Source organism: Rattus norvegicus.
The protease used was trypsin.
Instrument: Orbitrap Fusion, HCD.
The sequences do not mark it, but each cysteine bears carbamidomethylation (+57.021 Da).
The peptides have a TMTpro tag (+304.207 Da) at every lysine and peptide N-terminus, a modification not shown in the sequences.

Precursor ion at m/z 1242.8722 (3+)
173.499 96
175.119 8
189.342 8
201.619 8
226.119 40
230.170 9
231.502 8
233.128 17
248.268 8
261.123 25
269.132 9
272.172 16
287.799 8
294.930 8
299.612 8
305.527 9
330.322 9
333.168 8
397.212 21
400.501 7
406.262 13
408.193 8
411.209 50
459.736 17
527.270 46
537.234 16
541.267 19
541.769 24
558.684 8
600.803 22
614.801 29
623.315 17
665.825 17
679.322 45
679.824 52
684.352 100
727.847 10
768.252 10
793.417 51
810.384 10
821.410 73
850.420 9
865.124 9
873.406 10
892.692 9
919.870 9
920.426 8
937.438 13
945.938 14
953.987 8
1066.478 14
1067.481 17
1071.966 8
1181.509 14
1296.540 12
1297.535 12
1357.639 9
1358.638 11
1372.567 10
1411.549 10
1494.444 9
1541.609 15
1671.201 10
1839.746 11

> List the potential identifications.
TYDHPYFEPQYGSPAEEDDDEQGESYTPR
Chance of being right: 99%

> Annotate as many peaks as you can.
175.119,y1
272.172,y2
623.315,y5
937.438,y8
1066.478,y9
1181.509,y10
1296.540,y11
1411.549,y12
406.262,b1
684.352,b3
821.410,b4
411.209,b4++
459.736,b5++
541.267,b6++
614.801,b7++
1357.639,b8
679.322,b8++
727.847,b9++
873.406,b11++
793.417,a4
226.119,PQ internal
233.128,PY-CO internal
261.123,PY internal
408.193,PYF internal
537.234,PYFE internal
541.769,b6++ M+1
679.824,b8++ M+1
1067.481,y9 M+1
1297.535,y11 M+1
1358.638,b8 M+1

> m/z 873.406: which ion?
The peak at m/z 873.406 is assigned to b11++, which represents the first 11 residues (TYDHPYFEPQY), charge 2+.

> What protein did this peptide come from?
MAP kinase-activating death domain protein (Madd, O08873), residues 766 to 794.

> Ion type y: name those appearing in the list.
y1, y2, y5, y8, y9, y10, y11 and y12.